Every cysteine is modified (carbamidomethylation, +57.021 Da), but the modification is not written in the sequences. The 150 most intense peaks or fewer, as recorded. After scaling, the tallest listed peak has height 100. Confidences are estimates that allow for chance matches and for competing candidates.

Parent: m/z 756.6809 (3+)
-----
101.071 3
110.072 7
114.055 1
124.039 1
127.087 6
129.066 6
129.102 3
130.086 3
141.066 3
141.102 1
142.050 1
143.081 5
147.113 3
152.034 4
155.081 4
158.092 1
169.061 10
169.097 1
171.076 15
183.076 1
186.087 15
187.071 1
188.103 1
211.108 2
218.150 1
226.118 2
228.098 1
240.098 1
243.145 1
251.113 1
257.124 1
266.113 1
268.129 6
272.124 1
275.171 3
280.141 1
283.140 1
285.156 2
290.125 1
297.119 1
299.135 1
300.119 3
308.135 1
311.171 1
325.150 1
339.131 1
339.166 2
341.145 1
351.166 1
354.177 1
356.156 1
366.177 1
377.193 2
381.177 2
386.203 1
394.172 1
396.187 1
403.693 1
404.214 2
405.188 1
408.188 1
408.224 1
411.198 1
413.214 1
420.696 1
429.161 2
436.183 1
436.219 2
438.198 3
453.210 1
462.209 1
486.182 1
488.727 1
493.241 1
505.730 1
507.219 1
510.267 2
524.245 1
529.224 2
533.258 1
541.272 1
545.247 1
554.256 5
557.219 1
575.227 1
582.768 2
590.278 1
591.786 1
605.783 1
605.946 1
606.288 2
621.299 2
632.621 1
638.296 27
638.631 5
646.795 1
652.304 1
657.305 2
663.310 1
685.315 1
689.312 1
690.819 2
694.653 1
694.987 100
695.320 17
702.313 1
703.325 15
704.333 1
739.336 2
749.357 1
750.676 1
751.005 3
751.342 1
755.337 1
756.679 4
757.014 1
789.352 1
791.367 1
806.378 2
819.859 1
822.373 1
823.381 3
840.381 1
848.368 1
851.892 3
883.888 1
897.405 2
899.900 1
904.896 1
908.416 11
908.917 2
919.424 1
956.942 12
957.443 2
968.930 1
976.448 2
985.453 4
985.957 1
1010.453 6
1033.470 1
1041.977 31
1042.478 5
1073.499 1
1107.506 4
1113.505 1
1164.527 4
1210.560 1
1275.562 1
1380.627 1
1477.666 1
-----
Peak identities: immonium Q 101.071 | immonium H 110.072 | int. GP-CO 127.087 | int. AG 129.066 | y1-H2O 129.102 | y1-NH3 130.086 | int. PA-CO 141.102 | int. P[Oxidation]G-CO 143.081 | y1 147.113 | int. GP 155.081 | a2 158.092 | b2-NH3 169.061 | int. PA 169.097 | int. P[Oxidation]G 171.076 | b2 186.087 | int. GE 187.071 | int. PP[Oxidation] 211.108 | y2 218.150 | int. GPA 226.118 | int. HP[Oxidation] 251.113 | int. QQ 257.124 | int. P[Oxidation]GP 268.129 | y3 275.171 | int. QGP 283.140 | b3 299.135 | int. P[Oxidation]GE 300.119 | int. P[Oxidation]GH 308.135 | int. GPP[Oxidation]G 325.150 | b4-NH3 339.131 | int. P[Oxidation]GPA 339.166 | int. PAGQ 354.177 | b4 356.156 | int. P[Oxidation]GPP[Oxidation] 381.177 | y4-H2O 386.203 | int. QP[Oxidation]GP 396.187 | y4 404.214 | int. PP[Oxidation]GH 405.188 | int. QQGP 411.198 | y8^2+ 420.696 | int. P[Oxidation]GEE 429.161 | b5-NH3 436.183 | int. PP[Oxidation]GPA 436.219 | int. P[Oxidation]GPP[Oxidation]G 438.198 | b5 453.210 | int. P[Oxidation]GEEG 486.182 | int. PP[Oxidation]GPAG 493.241 | y10^2+ 505.730 | int. P[Oxidation]GPAGQ 524.245 | y5 533.258 | y11-H2O^2+ 545.247 | y11^2+ 554.256 | int. P[Oxidation]GEEGA 557.219 | y12^2+ 582.768 | y6 590.278 | y13^2+ 646.795 | y21^3+ 657.305 | y7-H2O 685.315 | y22^3+ 694.987 | y22^3+ iso1 695.320 | b8-H2O 702.313 | y7 703.325 | y7 iso1 704.333 | y15^2+ 739.336 | precursor-H2O^3+ 750.676 | precursor-NH3^3+ 751.005 | precursor-NH3^3+ iso1 751.342 | precursor^3+ 756.679 | precursor^3+ iso1 757.014 | b9 791.367 | y8-H2O 822.373 | y17^2+ 823.381 | y8 840.381 | y18^2+ 851.892 | y9 897.405 | y19-NH3^2+ 899.900 | y19^2+ 908.416 | y19^2+ iso1 908.917 | y20^2+ 956.942 | y20^2+ iso1 957.443 | b11 976.448 | y21^2+ 985.453 | y21^2+ iso1 985.957 | y10 1010.453 | y22-NH3^2+ 1033.470 | y22^2+ 1041.977 | y22^2+ iso1 1042.478 | y11 1107.506 | y12 1164.527 | y13-NH3 1275.562 | y15 1477.666
Proposed peptide: GQP[Oxidation]GPP[Oxidation]GPAGQQGPP[Oxidation]GHP[Oxidation]GEEGAK 90%
Mods: oxidation on P3, oxidation on P6, oxidation on P15 and oxidation on P18 | Formula: C94H142N30O36 | Calculated mass: 2267.0203 Da | Mass error: +0.3 ppm | Explained intensity: 81% | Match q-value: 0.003 | Precursor neutral mass: 2267.021 Da

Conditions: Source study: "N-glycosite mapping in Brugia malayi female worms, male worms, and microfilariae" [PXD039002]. Taxonomy: Brugia malayi. Recorded for this sample: material: whole worms; time: adult male; treatment: PNGase F deglycosylation in 18O water; extract: total tryptic peptides (no enrichment). Cleavage enzyme: trypsin. Instrument | Q Exactive.